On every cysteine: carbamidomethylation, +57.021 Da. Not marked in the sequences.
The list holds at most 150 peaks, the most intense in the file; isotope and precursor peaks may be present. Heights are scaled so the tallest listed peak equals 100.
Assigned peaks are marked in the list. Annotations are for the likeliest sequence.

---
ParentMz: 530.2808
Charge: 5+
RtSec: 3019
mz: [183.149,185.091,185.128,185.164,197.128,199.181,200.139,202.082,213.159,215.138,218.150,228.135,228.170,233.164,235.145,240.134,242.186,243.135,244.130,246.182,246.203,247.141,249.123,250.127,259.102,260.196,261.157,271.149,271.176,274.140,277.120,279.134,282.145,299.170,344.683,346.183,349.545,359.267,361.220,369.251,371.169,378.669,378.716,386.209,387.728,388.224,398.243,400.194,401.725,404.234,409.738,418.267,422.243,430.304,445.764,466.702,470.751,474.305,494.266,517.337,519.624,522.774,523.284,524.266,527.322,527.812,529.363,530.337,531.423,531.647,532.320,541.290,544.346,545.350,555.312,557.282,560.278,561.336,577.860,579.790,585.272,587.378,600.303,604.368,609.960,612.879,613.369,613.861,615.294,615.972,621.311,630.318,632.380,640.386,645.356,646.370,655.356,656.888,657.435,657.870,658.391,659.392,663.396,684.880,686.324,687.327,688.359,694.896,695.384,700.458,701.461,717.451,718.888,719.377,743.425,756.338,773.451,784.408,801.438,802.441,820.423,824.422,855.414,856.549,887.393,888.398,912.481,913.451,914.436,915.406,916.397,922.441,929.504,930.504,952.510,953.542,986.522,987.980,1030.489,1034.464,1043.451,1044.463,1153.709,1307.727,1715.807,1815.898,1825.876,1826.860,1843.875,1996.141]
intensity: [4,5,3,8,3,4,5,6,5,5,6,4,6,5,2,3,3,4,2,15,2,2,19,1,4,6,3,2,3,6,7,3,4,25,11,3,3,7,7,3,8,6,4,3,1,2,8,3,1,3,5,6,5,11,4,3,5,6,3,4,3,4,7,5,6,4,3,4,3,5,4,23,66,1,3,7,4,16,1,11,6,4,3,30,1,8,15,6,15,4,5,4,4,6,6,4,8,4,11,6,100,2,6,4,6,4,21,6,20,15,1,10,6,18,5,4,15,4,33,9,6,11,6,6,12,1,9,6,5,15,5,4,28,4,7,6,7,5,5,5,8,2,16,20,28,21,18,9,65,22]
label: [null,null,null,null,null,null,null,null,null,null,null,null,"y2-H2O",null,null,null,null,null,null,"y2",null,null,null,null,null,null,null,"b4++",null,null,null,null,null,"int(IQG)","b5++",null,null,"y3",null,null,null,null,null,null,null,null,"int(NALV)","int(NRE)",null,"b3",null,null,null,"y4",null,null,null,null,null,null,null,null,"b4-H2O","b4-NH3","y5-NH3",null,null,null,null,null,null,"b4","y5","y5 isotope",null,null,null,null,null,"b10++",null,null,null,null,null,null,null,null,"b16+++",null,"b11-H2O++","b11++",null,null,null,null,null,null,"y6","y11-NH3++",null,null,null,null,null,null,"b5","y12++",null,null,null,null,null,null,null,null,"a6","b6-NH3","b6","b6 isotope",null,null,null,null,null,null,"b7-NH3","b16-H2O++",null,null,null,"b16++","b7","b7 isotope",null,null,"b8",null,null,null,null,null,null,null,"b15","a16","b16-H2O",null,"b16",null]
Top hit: KFQHFIQGGDTGNREQFINALVK, probability 0.99
Modifications: none; Molecular formula: C119H183N35O34; Monoisotopic mass: 2646.3667 Da; Mass error: +0.4 ppm; Bond coverage: 15 of 22; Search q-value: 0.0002; Protein's organism: Candida albicans; Neutral mass: 2646.368 Da
Probably mixed in: NSGVLVIDLK [z=2] - b2 202.082, b3 259.102, y2 260.196, y5 587.378, y6 700.458, y8 856.549

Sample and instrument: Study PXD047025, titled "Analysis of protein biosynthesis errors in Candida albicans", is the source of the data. Derived from Candida albicans. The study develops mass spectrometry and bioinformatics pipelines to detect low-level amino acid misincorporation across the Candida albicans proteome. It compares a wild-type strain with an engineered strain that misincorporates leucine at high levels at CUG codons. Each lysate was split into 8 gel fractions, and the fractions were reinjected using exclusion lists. Sample conditions: strain: T0; genotype: wild type; material: cells; medium: YPD; time: exponential phase (OD 1.0-1.5). Enzyme: trypsin. Source instrument: Q Exactive.